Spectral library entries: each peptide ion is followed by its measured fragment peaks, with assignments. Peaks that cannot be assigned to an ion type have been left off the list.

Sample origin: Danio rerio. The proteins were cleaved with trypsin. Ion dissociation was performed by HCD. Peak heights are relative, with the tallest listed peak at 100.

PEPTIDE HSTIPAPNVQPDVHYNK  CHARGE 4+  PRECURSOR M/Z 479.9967
169.098, 6 [internal PA]
184.108, 8 [internal PN-CO]
186.124, 16 [internal NV-CO]
207.088, 6 [b2-H2O+]
212.103, 45 [internal PN]
213.088, 6 [internal PD]
214.119, 7 [internal NV]
225.099, 14 [b2+]
228.135, 8 [internal VQ]
237.135, 4 [internal VH]
261.157, 7 [y2+]
266.150, 7 [internal PAP]
268.646, 10 [b5++]
281.143, 6 [y4++]
301.130, 5 [internal HY]
308.136, 14 [b3-H2O+]
311.172, 22 [internal PNV]
326.146, 12 [b3+]
330.678, 9 [y5++]
342.177, 4 [internal NVQ]
411.236, 12 [a4+]
421.220, 32 [b4-H2O+]
424.220, 13 [y3+]
436.717, 11 [y7++]
437.555, 9 [y11+++]
439.231, 100 [b4+]
449.215, 9 [internal PDVH]
491.742, 7 [y8-H2O++]
492.235, 11 [y8-NH3++]
561.279, 14 [y4+]
579.327, 4 [a6+]
589.310, 7 [b6-H2O+]
607.321, 21 [b6+]
612.279, 8 [internal PDVHY]
651.311, 4 [internal PNVQPD]
655.829, 5 [y11++]
660.347, 12 [y5+]
726.321, 4 [internal PDVHYN]
775.374, 4 [y6+]
872.428, 52 [y7+]
983.462, 11 [y8-NH3+]
1099.557, 5 [y9+]
Chance of being right: 99%

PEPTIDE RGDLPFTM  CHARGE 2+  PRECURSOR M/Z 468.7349
104.053, 18 [imm. M]
120.081, 19 [imm. F]
150.059, 53 [y1+]
217.134, 4 [internal PF-CO]
233.096, 6 [y2-H2O+]
245.130, 4 [internal PF]
251.107, 29 [y2+]
270.152, 7 [b5++]
312.131, 5 [b3-NH3+]
329.158, 54 [b3+]
346.177, 5 [internal PFT]
380.164, 9 [y3-H2O+]
394.209, 4 [b7++]
414.247, 5 [a4+]
425.215, 3 [b4-NH3+]
442.242, 100 [b4+]
459.730, 18 [prec-H2O++]
477.218, 9 [y4-H2O+]
539.295, 7 [b5+]
658.369, 69 [a6+]
669.338, 2 [b6-NH3+]
686.364, 54 [b6+]
759.417, 20 [a7+]
769.401, 10 [b7-H2O+]
787.411, 12 [b7+]
Chance of being right: 98%

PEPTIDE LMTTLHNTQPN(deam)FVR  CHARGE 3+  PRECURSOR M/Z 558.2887
158.093, 6 [y1-NH3+]
175.119, 39 [y1+]
185.093, 7 [internal TT-H2O]
197.129, 7 [internal TL-H2O]
203.103, 6 [internal TT]
215.140, 7 [internal TL]
216.098, 5 [internal NT]
217.138, 100 [a2+]
223.156, 6 [internal LH-CO]
245.133, 19 [b2+]
251.151, 12 [internal LH]
252.110, 17 [internal HN]
274.188, 7 [y2+]
317.172, 15 [y5++]
352.199, 5 [internal TLH]
421.257, 90 [y3+]
453.248, 13 [internal TTLH]
466.243, 7 [internal TLHN]
481.216, 6 [internal HNTQ]
536.285, 32 [y4+]
548.272, 10 [y9-H2O++]
548.765, 10 [y9-NH3++]
613.821, 8 [y10++]
616.310, 9 [y5-NH3+]
633.337, 95 [y5+]
664.345, 6 [y11++]
705.864, 9 [y12-H2O++]
706.358, 10 [y12-NH3++]
714.867, 22 [y12++]
744.375, 6 [y6-NH3+]
761.398, 9 [y6+]
780.394, 8 [y13++]
862.443, 36 [y7+]
958.480, 7 [y8-H2O+]
959.460, 15 [y8-NH3+]
976.489, 53 [y8+]
1113.549, 23 [y9+]
Chance of being right: 99%

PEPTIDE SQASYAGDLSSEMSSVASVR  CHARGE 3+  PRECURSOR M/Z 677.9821
175.120, 23 [y1+]
189.088, 5 [internal SE-CO]
199.072, 13 [b2-NH3+]
201.124, 5 [internal LS]
216.099, 55 [b2+]
217.083, 9 [internal SE]
223.108, 5 [internal SY-CO]
244.094, 8 [internal AGD]
251.103, 5 [internal SY]
274.188, 6 [y2+]
287.136, 21 [b3+]
322.141, 8 [internal ASY]
344.194, 5 [y3-NH3+]
356.157, 8 [b4-H2O+]
361.220, 23 [y3+]
374.168, 7 [b4+]
407.158, 5 [internal YAGD]
432.258, 61 [y4+]
519.221, 12 [b5-H2O+]
531.326, 29 [y5+]
580.276, 5 [a6+]
590.259, 9 [b6-H2O+]
608.269, 9 [b6+]
618.358, 51 [y6+]
705.391, 100 [y7+]
762.310, 5 [b8-H2O+]
780.318, 27 [b8+]
836.431, 66 [y8+]
893.404, 7 [b9+]
962.424, 4 [b10-H2O+]
965.475, 21 [y9+]
1034.494, 6 [y10-H2O+]
1052.507, 31 [y10+]
1121.530, 7 [y11-H2O+]
1139.540, 29 [y11+]
1178.503, 5 [b12-H2O+]
Chance of being right: 99%